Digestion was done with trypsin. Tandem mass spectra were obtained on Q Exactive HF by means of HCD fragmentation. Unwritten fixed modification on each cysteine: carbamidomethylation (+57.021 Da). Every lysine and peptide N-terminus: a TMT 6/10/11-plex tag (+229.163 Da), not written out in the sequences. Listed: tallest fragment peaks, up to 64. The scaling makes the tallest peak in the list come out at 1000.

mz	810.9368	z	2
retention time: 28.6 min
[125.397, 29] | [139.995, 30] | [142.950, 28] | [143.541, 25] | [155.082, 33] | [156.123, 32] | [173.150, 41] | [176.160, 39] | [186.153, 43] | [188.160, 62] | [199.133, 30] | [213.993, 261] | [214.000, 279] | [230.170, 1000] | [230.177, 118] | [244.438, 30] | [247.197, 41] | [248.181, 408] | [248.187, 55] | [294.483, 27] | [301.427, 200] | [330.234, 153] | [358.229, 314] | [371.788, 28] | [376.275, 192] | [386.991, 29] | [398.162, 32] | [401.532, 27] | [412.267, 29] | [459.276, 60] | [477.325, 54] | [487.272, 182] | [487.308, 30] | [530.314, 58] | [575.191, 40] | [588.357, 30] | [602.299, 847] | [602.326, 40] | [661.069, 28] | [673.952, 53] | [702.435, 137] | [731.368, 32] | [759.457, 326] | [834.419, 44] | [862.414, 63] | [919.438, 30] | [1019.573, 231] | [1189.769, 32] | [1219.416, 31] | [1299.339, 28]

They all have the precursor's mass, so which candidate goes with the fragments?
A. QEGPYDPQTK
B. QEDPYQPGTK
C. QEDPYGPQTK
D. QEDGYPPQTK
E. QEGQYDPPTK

QEDPYGPQTK (C). The number of matched b and y ions is 6 for A, 8 for B, 10 for C, 8 for D and 4 for E.

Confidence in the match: 99%
Peak labels:
376.275: y1
477.325: y2
702.435: y4
759.457: y5
1019.573: y7
358.229: b1
487.272: b2
602.299: b3
862.414: b5
919.438: b6
588.357: y3-NH3
330.234: a1
459.276: a2
834.419: a5
155.082: internal GP
230.170: intact tag